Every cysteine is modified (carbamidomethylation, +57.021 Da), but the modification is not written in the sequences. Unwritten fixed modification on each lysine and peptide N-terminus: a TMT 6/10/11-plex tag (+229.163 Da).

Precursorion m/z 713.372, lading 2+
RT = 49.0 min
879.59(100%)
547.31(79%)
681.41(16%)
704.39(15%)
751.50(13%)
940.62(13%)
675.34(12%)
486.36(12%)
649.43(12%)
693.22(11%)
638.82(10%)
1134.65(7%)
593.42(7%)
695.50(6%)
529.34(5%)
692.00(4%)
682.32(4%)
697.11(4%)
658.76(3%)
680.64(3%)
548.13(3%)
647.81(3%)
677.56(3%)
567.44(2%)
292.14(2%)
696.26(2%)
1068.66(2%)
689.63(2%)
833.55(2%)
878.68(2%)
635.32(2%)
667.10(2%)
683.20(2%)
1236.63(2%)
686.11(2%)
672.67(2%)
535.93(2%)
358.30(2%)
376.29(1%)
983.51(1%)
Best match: QQPPAQPGTCI
Confidence: 99%
Formula: C58[13C]4H101N16[15N]O19S | Calculated monoisotopic mass: 1424.7285 Da | Explained intensity: 71% | Bonds covered: 6 of 10 | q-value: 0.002 | Protein: Attractin (ATRN, O75882) | Position in protein: 1419-1429 | Organism: Homo sapiens | Observed mass: 1424.729 Da | Residues whose order the peaks leave open: P7-T9, C10-I11
Annotated peaks: y(2) at 292.14; y(5) at 547.31; y(6) at 675.34; y(9) at 940.62; b(1) at 358.30; b(2) at 486.36; b(4) at 680.64; b(5) at 751.50; b(6) at 879.59; b(9) at 1134.65; y(5)-H2O at 529.34; parent-H2O²⁺ at 704.39; y(5) iso1 at 548.13

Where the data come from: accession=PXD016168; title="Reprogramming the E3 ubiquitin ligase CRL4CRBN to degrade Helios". Species: Homo sapiens. Recorded for this sample: run type: fraction series; strain: Jurkat; material: cells; health: T-cell acute lymphoblastic leukemia cell line; time: 4 hours; tmt channels: vehicle (DMSO) x3, ALV1 1 µM, ALV2 1 µM; fraction: 13. The proteins had been digested by trypsin. Acquired on Orbitrap Fusion Lumos with CID. MS2 resolution: low (0.5 m/z tolerance).